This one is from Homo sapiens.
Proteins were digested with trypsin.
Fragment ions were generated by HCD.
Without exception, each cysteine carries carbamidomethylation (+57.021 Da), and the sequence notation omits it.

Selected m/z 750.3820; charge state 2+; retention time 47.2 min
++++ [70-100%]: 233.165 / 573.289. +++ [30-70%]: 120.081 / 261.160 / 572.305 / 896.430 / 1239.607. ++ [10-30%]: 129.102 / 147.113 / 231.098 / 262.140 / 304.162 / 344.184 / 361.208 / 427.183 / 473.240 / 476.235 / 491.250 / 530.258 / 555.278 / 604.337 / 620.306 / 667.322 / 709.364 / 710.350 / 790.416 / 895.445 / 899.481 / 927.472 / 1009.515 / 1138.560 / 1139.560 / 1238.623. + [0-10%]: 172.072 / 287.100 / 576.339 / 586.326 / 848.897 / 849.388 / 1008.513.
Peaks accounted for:
ion	m/z
y5	573.289
a2	233.165
y10	1239.607
y7	896.430
b2	261.160
imm F	120.081
b7	927.472
b4	491.250
y2	262.140
y3	361.208
y6	710.350
b10	1238.623
y8	1009.515
b4-H2O	473.240
y5-H2O	555.278
internal TE	231.098
b9	1139.560
y3-NH3	344.184
y10++	620.306
y4	476.235
b5	604.337
b6	790.416
y1	147.113
internal PN[Deamidated]VD	427.183
y9	1138.560
a7	899.481
y1-H2O	129.102
a5	576.339
b5-H2O	586.326
Proposed peptide: FITEIWHPN[Deamidated]VDK - very high, 99%
Modified residues: deamidation on N9
Formula: C71H102N16O20
Calculated monoisotopic mass: 1498.7456 Da
Precursor error: +2.5 ppm
Protein: Ubiquitin-conjugating enzyme E2 G1 (UBE2G1, P62253)
Position in protein: 74-85
Order not shown by the fragments: F1-I2